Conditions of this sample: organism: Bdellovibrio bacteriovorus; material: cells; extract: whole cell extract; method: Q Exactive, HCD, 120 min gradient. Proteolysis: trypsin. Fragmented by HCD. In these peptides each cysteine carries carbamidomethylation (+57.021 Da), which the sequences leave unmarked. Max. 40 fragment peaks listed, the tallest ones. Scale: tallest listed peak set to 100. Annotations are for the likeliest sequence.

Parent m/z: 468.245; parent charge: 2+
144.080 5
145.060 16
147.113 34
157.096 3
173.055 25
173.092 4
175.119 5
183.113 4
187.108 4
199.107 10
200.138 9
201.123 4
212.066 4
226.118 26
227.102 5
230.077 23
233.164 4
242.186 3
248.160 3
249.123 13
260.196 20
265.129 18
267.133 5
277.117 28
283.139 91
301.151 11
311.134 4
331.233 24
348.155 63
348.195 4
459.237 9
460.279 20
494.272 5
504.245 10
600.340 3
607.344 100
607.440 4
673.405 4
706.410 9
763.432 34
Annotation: y5+ at 607.34; internal-FEA at 348.16; y1+ at 147.11; y7+ at 763.43; internal-FE at 277.12; b2+ at 173.06; y3+ at 331.23; b3+ at 230.08; y4+ at 460.28; y2+ at 260.20; a2+ at 145.06; internal-FE-CO at 249.12; precursor-H2O++ at 459.24; y6+ at 706.41; b4-H2O+ at 311.13; b3-H2O+ at 212.07; internal-GV at 157.10; y2-H2O+ at 242.19
Peptide matches:
  GDGVFEAIK	99%
Elemental formula: C42H66N10O14 | Calculated mass: 934.4760 Da | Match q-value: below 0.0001 | Measured neutral mass: 934.475 Da | Order not fixed by the main ion series: G1-D2